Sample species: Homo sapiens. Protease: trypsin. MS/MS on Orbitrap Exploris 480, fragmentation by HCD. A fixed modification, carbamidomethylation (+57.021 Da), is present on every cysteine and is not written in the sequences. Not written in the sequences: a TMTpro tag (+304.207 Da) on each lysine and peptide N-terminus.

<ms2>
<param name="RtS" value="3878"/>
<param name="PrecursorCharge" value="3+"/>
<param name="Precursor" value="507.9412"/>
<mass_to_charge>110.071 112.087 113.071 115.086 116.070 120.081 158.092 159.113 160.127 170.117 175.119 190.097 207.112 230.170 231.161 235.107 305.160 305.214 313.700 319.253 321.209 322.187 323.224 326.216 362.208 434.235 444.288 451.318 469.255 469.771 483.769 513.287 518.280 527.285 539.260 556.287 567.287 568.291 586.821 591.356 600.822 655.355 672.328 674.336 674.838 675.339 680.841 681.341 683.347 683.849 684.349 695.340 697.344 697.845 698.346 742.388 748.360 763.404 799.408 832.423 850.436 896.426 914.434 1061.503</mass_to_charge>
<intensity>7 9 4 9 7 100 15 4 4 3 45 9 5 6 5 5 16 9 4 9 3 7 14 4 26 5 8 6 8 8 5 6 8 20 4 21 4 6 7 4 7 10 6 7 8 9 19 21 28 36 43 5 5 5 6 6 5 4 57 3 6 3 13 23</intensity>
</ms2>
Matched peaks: immonium R-NH3 at 112.09, immonium F at 120.08, y1-NH3 at 158.09, y1 at 175.12, internal-SF-CO at 207.11, b1 2+ at 231.16, internal-SF at 235.11, y2-NH3 at 305.16, tag ion at 305.21, y2 at 322.19, b3 2+ at 362.21, b5 2+ at 434.24, y3 at 469.26, b6 2+ at 483.77, b7-H2O 2+ at 518.28, b7 2+ at 527.29, y4-NH3 at 539.26, y4 at 556.29, b2-NH3 at 591.36, b8 2+ at 600.82, y5 at 655.36, y6 at 742.39, b4-NH3 at 763.40, y7 at 799.41, b5-NH3 at 850.44, y8-H2O at 896.43, y8 at 914.43, y9 at 1061.50
Potential peptides:
  RFN(deam)GSVSFFR: 0.99
Chemical formula: C64[13C]7H105N17[15N]2O18
Monoisotopic mass: 1520.8061 Da
Intensity explained: 57%
Protein match: Microfibril-associated glycoprotein 4 (MFAP4, P55083)
Protein's organism: Homo sapiens
Residues whose order the peaks leave open: none